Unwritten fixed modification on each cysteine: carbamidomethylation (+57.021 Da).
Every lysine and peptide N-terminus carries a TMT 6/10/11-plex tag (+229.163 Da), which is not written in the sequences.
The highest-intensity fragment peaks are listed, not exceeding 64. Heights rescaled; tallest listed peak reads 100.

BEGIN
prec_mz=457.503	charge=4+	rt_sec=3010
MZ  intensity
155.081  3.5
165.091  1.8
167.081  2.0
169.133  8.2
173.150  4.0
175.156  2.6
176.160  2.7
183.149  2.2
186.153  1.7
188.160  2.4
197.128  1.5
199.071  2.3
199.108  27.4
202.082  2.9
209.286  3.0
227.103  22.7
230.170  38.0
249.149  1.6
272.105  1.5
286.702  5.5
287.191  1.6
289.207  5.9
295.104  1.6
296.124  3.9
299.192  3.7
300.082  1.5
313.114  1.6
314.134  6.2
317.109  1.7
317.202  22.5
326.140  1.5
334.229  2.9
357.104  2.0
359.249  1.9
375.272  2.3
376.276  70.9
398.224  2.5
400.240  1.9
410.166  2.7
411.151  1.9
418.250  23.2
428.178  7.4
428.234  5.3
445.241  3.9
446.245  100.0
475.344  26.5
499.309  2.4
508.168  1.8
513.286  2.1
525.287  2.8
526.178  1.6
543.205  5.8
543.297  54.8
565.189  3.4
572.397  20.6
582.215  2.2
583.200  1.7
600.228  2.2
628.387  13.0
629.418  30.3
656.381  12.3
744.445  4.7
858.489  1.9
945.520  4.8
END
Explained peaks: {"376.28": "y1", "475.34": "y2", "572.40": "y3", "286.70": "y3^2", "629.42": "y4", "744.45": "y5", "858.49": "y6", "945.52": "y7", "317.20": "b1", "446.25": "b2", "543.30": "b3", "656.38": "b4", "359.25": "y1-17", "428.23": "b2-18", "525.29": "b3-18", "289.21": "a1", "418.25": "a2", "628.39": "a4", "155.08": "int GP", "169.13": "int PV-28", "197.13": "int PV", "199.11": "int EP-28", "202.08": "int SN", "227.10": "int EP", "296.12": "int PES-18", "314.13": "int PES", "317.11": "int SND", "428.18": "int PESN", "543.21": "int PESND", "600.23": "int PESNDG", "230.17": "whole tag"}
Best candidate: SEPIPESNDGPVK (prob. 0.99)
Mods: only the fixed ones
Calculated mass: 1825.9827 Da
Intensity explained: 88%
Bonds covered: 11 of 12
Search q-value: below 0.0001
Source protein: Protein disulfide-isomerase A3 (PDIA3, P30101)
Neutral mass: 1825.983 Da

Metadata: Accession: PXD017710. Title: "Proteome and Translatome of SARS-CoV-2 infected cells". Source species: Homo sapiens. Enzyme used for proteolysis: trypsin. Spectra were recorded on Q Exactive HF using HCD fragmentation.